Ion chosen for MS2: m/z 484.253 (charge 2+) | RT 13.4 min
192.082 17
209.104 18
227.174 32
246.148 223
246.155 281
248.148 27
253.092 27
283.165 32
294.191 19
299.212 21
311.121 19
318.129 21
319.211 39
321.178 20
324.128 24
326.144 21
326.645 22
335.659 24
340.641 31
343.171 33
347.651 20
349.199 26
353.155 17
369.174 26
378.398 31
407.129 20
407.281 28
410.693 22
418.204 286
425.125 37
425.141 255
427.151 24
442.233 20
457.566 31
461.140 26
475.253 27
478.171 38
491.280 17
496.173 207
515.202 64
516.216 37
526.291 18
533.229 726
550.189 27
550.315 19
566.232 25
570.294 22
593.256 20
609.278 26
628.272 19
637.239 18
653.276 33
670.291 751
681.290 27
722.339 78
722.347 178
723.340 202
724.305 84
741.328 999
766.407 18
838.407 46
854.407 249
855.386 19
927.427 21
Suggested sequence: LLAHDGDAR (high)
PTMs: none
Monoisotopic mass: 966.4883 Da
Backbone bonds with an ion: 6 of 8
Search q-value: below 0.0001
Residues whose order the peaks leave open: G6-D7, A8-R9
Marked peaks: y2 +AR 246.155 | y4 +GD 418.204 | y5 +D 533.229 | y6 +H 670.291 | y7 +A 741.328 | y8 +L 854.407 | b2 +LL 227.174 | b7 722.347 | y3-H2O 343.171 | y6-H2O²⁺ 326.645 | y7-NH3 724.305 | parent-H2O²⁺ 475.253 | internal AH 209.104 | internal HD 253.092 | internal AHD 324.128 | internal HDGD 425.141

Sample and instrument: Sample origin: Caulobacter vibrioides NA1000. Experimental condition: strain: NA1000; material: whole cells. The enzyme used for digestion was trypsin. Data acquired on timsTOF Pro.